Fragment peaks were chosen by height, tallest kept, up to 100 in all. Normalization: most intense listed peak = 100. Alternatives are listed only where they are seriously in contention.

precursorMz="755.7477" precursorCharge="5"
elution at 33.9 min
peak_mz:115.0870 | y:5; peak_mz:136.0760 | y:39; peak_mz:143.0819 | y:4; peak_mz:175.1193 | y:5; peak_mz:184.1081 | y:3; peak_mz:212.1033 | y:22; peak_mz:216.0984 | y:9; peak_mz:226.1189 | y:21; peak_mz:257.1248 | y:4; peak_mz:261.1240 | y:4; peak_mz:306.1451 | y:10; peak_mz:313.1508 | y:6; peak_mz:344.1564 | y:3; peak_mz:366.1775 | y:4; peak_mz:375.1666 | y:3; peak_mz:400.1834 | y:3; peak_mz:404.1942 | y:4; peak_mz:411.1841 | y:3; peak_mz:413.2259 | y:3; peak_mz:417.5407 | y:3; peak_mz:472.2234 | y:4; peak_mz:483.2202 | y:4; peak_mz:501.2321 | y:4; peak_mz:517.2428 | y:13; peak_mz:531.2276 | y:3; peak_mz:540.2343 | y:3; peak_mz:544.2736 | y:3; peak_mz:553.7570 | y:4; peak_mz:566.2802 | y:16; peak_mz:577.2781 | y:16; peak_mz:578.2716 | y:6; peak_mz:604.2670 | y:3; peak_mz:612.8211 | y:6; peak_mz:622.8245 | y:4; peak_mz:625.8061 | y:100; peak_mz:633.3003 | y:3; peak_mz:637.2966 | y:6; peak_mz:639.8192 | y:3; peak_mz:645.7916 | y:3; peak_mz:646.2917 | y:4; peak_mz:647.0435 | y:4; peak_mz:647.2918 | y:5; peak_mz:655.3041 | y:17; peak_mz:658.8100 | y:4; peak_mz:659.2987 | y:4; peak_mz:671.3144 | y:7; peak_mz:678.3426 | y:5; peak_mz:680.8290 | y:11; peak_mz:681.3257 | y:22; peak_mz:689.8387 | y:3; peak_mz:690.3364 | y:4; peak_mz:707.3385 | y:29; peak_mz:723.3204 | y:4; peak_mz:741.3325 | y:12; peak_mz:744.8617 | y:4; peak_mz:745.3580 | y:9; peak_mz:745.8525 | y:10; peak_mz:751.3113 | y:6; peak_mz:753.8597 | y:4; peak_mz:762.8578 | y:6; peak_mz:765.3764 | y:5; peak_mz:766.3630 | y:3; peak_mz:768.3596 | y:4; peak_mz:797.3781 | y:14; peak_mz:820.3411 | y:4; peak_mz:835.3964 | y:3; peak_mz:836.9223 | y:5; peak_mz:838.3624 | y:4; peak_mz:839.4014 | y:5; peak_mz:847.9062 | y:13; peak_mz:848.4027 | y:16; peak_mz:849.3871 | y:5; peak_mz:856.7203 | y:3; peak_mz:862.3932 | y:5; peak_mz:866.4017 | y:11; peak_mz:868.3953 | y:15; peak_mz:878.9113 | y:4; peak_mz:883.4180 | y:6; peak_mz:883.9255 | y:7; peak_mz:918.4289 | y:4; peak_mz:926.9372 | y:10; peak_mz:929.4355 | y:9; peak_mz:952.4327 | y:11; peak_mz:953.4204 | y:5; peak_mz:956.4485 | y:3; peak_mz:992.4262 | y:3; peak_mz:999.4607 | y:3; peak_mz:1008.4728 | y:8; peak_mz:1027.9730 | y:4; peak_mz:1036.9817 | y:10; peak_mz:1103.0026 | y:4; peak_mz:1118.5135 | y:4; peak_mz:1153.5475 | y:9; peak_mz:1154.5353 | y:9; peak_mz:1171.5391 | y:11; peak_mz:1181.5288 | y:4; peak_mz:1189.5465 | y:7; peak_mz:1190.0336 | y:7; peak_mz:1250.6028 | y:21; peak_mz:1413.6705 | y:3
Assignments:
175.1193	y1
413.2259	y3
678.3426	y5
765.3764	y6
1153.5475	y9
577.2781	y9(2+)
1250.6028	y10
625.8061	y10(2+)
417.5407	y10(3+)
689.8387	y11(2+)
753.8597	y12(2+)
797.3781	y13(2+)
847.9062	y14(2+)
883.4180	y15(2+)
926.9372	y16(2+)
1008.4728	y17(2+)
1036.9817	y18(2+)
1189.5465	y21(2+)
868.3953	y23(3+)
143.0819	b2
306.1451	b3
517.2428	b5
671.3144	b7
768.3596	b8
956.4485	b10
1171.5391	b12
680.8290	y11-H2O(2+)
681.3257	y11-NH3(2+)
744.8617	y12-H2O(2+)
745.3580	y12-NH3(2+)
918.4289	y16-NH3(2+)
999.4607	y17-H2O(2+)
1027.9730	y18-H2O(2+)
115.0870	a2
184.1081	int. PN-CO
212.1033	int. PN
216.0984	int. SQ
226.1189	int. QP
257.1248	int. QQ
261.1240	int. YP
313.1508	int. SQP
344.1564	int. SQQ
366.1775	int. PNPG
375.1666	int. YPN
400.1834	int. PQSS
501.2321	int. PSTSQ
531.2276	int. PQSSM
741.3325	int. PQYSHQ
136.0760	Imm-Y
690.3364	y11(2+) M+1
848.4027	y14(2+) M+1
883.9255	y15(2+) M+1
Leading candidate: AAYPNPGPSTSQPQSSMGYSATSQQPPQYSHQTHR isolated at M+1 (good, 90%)
Mods: none
Chemical formula: C160H237N49O56S
Theoretical neutral mass: 3772.6924 Da
Taxon: Homo sapiens
Order taken from the database: P4-N5, P6-G7, S9-T10, S11-Q12, P13-Q14, S15-M17, P27-Y29, H31-Q32, T33-H34

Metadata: Source species: Homo sapiens. These are HCD spectra.